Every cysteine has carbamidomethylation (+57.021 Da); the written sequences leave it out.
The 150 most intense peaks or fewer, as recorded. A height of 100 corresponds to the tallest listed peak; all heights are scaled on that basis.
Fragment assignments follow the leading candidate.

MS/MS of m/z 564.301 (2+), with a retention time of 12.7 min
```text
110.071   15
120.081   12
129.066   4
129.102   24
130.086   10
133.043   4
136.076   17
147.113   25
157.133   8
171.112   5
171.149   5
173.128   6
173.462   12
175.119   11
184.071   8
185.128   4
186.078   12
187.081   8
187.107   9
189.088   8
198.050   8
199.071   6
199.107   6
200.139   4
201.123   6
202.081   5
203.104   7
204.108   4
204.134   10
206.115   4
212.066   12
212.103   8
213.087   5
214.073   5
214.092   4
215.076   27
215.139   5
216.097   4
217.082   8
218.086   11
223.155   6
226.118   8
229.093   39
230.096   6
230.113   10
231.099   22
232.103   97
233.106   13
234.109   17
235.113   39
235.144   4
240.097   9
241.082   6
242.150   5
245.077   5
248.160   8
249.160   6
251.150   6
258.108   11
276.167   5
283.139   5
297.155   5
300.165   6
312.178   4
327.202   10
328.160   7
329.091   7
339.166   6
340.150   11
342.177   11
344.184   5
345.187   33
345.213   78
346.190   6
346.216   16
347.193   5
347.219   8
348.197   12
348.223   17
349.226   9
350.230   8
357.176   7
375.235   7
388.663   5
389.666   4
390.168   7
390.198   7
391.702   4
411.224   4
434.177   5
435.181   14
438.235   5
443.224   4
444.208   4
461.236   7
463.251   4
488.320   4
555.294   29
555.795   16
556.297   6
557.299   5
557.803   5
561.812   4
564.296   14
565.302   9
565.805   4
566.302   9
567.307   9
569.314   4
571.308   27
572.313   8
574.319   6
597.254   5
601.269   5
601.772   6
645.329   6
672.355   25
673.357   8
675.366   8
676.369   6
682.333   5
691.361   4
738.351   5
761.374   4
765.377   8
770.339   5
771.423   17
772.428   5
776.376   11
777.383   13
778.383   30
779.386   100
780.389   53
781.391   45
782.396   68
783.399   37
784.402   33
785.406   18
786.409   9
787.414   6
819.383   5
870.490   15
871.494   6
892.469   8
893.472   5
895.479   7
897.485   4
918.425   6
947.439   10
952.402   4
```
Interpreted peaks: 147.113 = y1, 248.160 = y2, 345.213 = y3, 571.308 = y5, 672.355 = y6, 771.423 = y7, 870.490 = y8, 258.108 = b2, 357.176 = b3, 129.102 = y1-H2O, 130.086 = y1-NH3, 327.202 = y3-H2O, 240.097 = b2-H2O, 241.082 = b2-NH3, 339.166 = b3-H2O, 340.150 = b3-NH3, 438.235 = b4-H2O, 765.377 = b7-H2O, 230.113 = a2, 555.294 = precursor-H2O++, 564.296 = precursor++, 346.216 = y3 M+1, 347.219 = y3 M+2, 555.795 = precursor-H2O++ M+1, 556.297 = precursor-H2O++ M+2, 572.313 = y5 M+1, 673.357 = y6 M+1, 772.428 = y7 M+1, 871.494 = y8 M+1
Peptide call: QEVVTPEPTK (99%)
Formula: C49H82N12O18
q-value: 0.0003
Order taken from the database: Q1-E2, P6-E7

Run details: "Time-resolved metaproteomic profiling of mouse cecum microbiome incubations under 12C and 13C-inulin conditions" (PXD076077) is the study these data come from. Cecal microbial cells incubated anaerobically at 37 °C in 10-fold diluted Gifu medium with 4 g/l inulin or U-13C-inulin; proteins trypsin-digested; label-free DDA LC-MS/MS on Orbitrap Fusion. Proteins were cut into peptides with trypsin. Spectra from Orbitrap Fusion, fragmentation method HCD.